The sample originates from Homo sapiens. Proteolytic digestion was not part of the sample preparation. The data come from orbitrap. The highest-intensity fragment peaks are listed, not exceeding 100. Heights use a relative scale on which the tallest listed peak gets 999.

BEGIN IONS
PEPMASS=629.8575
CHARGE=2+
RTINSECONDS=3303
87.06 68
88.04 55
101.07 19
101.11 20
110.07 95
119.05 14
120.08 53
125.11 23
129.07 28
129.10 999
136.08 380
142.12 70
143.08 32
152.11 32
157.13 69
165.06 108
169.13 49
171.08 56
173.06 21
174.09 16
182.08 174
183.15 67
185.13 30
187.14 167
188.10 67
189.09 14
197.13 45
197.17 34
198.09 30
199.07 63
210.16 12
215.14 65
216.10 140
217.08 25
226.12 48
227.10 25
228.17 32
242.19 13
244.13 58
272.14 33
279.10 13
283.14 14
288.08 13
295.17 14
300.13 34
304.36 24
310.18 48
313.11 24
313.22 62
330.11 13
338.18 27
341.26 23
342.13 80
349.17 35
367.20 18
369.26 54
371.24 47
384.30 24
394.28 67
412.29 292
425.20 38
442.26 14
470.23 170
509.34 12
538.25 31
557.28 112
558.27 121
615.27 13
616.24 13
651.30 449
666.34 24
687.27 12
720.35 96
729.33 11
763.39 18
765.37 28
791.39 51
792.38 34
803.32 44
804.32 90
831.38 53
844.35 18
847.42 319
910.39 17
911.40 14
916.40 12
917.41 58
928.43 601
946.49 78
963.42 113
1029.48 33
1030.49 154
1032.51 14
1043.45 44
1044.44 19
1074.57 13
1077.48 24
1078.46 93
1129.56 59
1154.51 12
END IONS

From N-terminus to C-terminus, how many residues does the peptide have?
Residue count: 11.

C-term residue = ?
Tyrosine (Y)

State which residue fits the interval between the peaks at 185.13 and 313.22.
Difference 128.09, in line with lysine (K) (residue mass 128.09).

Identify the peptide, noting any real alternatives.
ALKVPVPEDKY
Assignment confidence: 0.99
Alternative assignments: none close

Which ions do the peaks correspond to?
[(88.04, "imm D"), (101.11, "imm K"), (136.08, "imm Y"), (157.13, "a2"), (182.08, "y1"), (185.13, "b2"), (310.18, "y2"), (313.22, "b3"), (342.13, "int. PED"), (384.30, "a4"), (394.28, "b4-H2O"), (412.29, "b4"), (425.20, "y3"), (470.23, "int. PEDK"), (509.34, "b5"), (538.25, "int. PVPED"), (651.30, "y5"), (847.42, "y7"), (946.49, "y8")]
Probable co-eluting peptide: RVWDYAGDNY/2 at m/z 629.78, with b3 442.26, b4 557.28, b5 720.35, b9 1077.48